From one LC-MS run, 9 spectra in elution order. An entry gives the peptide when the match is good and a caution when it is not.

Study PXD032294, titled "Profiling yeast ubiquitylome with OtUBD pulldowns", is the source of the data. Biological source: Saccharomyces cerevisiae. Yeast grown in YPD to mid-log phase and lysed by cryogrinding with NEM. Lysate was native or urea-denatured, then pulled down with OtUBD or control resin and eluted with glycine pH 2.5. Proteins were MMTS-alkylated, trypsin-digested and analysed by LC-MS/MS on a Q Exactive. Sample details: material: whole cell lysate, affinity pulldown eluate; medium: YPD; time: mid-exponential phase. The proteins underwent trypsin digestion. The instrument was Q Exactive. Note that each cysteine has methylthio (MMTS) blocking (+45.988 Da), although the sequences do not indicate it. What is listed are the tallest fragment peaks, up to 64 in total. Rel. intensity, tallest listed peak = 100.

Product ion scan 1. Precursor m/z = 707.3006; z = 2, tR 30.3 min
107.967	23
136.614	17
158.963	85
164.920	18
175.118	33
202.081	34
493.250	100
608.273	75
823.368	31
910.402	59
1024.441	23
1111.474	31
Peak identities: 175.118 (y1) | 493.250 (y4) | 608.273 (y5) | 823.368 (y7) | 910.402 (y8) | 1024.441 (y9) | 1111.474 (y10) | 202.081 (b2)
Ranking:
1) SNTSNSNTN[+0.9840]GNFR | high

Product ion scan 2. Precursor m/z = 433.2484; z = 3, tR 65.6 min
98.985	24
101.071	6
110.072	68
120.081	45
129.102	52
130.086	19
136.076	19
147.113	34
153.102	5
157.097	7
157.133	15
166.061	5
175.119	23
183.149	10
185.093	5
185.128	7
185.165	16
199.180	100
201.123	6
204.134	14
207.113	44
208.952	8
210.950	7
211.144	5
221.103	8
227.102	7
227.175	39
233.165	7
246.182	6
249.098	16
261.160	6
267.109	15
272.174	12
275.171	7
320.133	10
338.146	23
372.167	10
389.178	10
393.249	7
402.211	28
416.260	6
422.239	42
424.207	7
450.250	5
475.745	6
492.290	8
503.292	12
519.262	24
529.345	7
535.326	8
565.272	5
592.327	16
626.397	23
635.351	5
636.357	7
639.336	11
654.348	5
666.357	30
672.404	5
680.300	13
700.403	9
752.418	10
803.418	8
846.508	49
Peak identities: 147.113 (y1) | 246.182 (y2) | 393.249 (y3) | 846.508 (y7) | 492.290 (y8++) | 592.327 (y10++) | 185.128 (b2) | 129.102 (y1-H2O) | 130.086 (y1-NH3) | 157.133 (a2) | 320.133 (int. AEH-H2O) | 338.146 (int. AEH) | 700.403 (int. PIKDFV) | 110.072 (immonium H) | 120.081 (immonium F)
Ranking:
1) LAEHPIKDFVK selected as M+1 | high

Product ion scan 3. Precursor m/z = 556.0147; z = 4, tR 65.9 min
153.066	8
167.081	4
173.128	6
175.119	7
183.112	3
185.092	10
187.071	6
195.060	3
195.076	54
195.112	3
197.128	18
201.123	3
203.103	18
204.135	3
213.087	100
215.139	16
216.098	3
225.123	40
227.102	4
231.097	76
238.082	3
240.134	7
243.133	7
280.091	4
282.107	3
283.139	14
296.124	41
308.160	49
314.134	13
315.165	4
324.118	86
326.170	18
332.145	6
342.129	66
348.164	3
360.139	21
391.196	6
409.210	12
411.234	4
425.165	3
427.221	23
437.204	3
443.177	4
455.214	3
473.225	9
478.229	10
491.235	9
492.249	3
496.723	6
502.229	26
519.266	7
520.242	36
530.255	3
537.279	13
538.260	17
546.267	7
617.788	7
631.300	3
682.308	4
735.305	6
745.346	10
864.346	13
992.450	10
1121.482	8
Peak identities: 175.119 (y1) | 491.235 (y3) | 735.305 (y5) | 864.346 (y6) | 992.450 (y7) | 496.723 (y7++) | 1121.482 (y8) | 617.788 (y9++) | 682.308 (y10++) | 315.165 (b3) | 530.255 (b5) | 631.300 (b6) | 745.346 (b7) | 473.225 (y3-H2O)
Ranking:
1) KGESQTNIEIEKEEDW[+15.9949]NR | low

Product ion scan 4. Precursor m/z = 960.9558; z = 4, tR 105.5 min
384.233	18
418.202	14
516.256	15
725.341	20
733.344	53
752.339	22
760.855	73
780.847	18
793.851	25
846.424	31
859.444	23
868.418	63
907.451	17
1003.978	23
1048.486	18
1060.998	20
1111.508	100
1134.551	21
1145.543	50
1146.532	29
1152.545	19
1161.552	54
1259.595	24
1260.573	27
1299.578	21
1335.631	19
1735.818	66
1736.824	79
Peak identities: 418.202 (y3) | 733.344 (y6) | 846.424 (y7) | 1048.486 (y9) | 1145.543 (y10) | 1259.595 (y11) | 1735.818 (y15) | 868.418 (y15++) | 1060.998 (y19++) | 1111.508 (y20++) | 384.233 (b4) | 859.444 (b8) | 1134.551 (b11) | 1335.631 (b13) | 725.341 (b14++) | 760.855 (b15++) | 1003.978 (b20++) | 1152.545 (y21-NH3++) | 752.339 (b15-NH3++) | 1161.552 (b23-H2O++) | 1736.824 (y15 M+1)
Ranking:
1) GGIRPNTYTSSSNNAVTN[+0.9840]GNVPHIENPSDLSLDENR | medium
2) GGIRPNTYTSSSNNAVTNGN[+0.9840]VPHIENPSDLSLDENR | very low
The peaks do not settle the modification site.

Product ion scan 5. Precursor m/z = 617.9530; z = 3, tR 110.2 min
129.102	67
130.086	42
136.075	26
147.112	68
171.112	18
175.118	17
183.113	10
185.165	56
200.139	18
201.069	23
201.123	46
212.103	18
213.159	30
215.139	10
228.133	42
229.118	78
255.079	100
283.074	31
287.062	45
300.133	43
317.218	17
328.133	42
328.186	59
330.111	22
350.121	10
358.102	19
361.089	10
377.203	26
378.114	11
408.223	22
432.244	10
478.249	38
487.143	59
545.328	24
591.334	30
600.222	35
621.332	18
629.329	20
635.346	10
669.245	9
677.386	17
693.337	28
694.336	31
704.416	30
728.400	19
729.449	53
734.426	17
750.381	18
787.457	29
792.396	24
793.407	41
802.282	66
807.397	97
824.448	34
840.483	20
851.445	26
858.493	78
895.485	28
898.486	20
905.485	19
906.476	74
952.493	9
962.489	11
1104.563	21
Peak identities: 147.112 (y1) | 377.203 (y3) | 478.249 (y4) | 591.334 (y5) | 704.416 (y6) | 851.445 (y7) | 952.493 (y8) | 287.062 (b2) | 358.102 (b3) | 487.143 (b4) | 600.222 (b5) | 802.282 (b7) | 129.102 (y1-H2O) | 130.086 (y1-NH3) | 787.457 (y7-CH4SO) | 669.245 (b6-H2O)
Ranking:
1) HCAEISDPTM[+15.9949]LLTTEK selected as M+1 | high

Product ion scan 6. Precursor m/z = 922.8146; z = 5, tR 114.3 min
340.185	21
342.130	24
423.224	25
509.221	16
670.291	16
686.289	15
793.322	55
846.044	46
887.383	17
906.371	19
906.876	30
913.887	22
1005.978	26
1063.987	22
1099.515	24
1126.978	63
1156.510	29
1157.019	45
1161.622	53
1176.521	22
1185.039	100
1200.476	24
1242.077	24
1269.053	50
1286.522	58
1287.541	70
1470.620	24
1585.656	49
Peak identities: 1005.978 (y17++) | 1156.510 (y20++) | 1185.039 (y21++) | 1200.476 (b10) | 686.289 (b12++) | 1470.620 (b13) | 1585.656 (b14) | 793.322 (b14++) | 906.371 (b16++) | 1176.521 (y21-NH3++) | 340.185 (int. PEL) | 342.130 (int. DPE) | 906.876 (b16++ M+1) | 1157.019 (y20++ M+1)
Ranking:
1) NNNDDDDRQIGNVDPELTTLGDADDNDTNNDVIDRDQLVHK selected as M+2 | very low

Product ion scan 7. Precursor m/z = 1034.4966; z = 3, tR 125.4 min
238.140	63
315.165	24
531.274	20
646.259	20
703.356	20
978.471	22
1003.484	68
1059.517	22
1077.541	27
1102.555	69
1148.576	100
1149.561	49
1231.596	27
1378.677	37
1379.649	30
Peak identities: 1003.484 (y8) | 1102.555 (y9) | 1231.596 (y10) | 1378.677 (y11) | 703.356 (b7) | 978.471 (b10) | 1077.541 (b11) | 1148.576 (b12) | 1059.517 (b11-H2O)
Ranking:
1) KSESSLASTSVAPSSSSEFEVENEILEEK selected as M+1 | fairly high

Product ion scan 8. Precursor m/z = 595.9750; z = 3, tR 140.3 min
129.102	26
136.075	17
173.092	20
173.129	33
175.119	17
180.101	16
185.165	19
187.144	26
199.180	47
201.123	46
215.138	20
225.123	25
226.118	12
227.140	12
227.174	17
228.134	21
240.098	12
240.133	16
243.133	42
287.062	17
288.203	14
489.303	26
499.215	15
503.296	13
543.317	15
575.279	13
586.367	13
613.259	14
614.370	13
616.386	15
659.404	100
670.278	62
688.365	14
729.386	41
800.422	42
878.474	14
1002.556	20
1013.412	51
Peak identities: 489.303 (y4) | 659.404 (y6) | 1002.556 (y9) | 287.062 (b2) | 499.215 (b4) | 613.259 (b5) | 670.278 (b6) | 1013.412 (b9) | 129.102 (y1-H2O)
Ranking:
1) HCLVNGLDDIGITLQK selected as M+1 | high

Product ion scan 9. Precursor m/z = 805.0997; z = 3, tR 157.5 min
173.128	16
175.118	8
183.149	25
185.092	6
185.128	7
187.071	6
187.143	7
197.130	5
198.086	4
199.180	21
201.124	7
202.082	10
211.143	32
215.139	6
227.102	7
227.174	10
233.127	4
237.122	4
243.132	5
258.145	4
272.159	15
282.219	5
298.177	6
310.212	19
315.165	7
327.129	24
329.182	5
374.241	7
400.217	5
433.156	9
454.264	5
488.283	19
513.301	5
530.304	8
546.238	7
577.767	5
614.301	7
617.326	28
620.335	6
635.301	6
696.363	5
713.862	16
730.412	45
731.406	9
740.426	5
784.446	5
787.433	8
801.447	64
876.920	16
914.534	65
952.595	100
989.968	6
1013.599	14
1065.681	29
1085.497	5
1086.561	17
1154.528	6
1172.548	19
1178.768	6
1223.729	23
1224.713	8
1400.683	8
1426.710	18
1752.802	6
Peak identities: 374.241 (y4) | 488.283 (y5) | 617.326 (y6) | 730.412 (y7) | 801.447 (y8) | 914.534 (y9) | 1013.599 (y10) | 1223.729 (y12) | 227.174 (b2) | 1400.683 (b15) | 1085.497 (b12-H2O) | 1172.548 (b13-H2O) | 199.180 (a2) | 298.177 (int. SPL) | 310.212 (int. PLV)
Ranking:
1) LLN[+0.9840]GSSSVDAASSPLVIAIENGGIK | fairly high